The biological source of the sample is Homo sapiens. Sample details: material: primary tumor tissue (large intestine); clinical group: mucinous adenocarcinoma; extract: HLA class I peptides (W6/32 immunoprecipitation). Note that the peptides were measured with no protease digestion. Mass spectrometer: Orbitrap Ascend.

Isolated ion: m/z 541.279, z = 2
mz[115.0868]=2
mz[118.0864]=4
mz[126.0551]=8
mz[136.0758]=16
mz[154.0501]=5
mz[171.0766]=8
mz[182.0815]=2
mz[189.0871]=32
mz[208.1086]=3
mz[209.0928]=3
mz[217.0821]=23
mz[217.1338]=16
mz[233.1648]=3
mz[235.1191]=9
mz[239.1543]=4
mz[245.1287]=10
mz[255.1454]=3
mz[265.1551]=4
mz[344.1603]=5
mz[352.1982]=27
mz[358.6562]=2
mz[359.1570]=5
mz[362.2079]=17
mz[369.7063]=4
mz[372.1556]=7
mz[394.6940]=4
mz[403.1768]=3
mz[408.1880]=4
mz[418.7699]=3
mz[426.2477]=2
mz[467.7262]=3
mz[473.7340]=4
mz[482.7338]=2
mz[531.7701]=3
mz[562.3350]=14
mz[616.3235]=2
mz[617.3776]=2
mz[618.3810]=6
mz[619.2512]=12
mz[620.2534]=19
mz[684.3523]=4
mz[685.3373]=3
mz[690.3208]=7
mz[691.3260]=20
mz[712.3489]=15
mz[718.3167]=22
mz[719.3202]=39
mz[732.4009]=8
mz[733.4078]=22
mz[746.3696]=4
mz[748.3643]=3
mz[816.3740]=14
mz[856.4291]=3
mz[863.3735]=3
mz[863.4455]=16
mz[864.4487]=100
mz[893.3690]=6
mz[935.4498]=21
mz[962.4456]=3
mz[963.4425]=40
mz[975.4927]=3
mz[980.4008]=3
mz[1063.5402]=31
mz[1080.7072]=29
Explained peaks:
* 118.0864 = y1
* 255.1454 = y2
* 352.1982 = y3
* 562.3350 = y5
* 208.1086 = b2-H2O
* 209.0928 = b2-NH3
* 372.1556 = b3-NH3
* 712.3489 = b6-H2O
* 473.7340 = b8-H2O++
* 136.0758 = imm(Y)
Suggested sequence: QPYMPIPHV, probability 90%
Modified residues: none
Molecular formula: C51H76N12O12S
Theoretical neutral mass: 1080.5426 Da
Matched intensity: 13%
Bond coverage: 4 of 8
Taxon: Homo sapiens
Neutral mass: 1080.543 Da
Order taken from the database: Q1-M4, P5-I6
Likely co-fragmented peptide: SEMDRVPFV (2+), giving b2 217.0821, y2 265.1551, y3 362.2079, y5 617.3776, b5 619.2512, b6 718.3167, y6 732.4009, y7 863.4455, b8 962.4456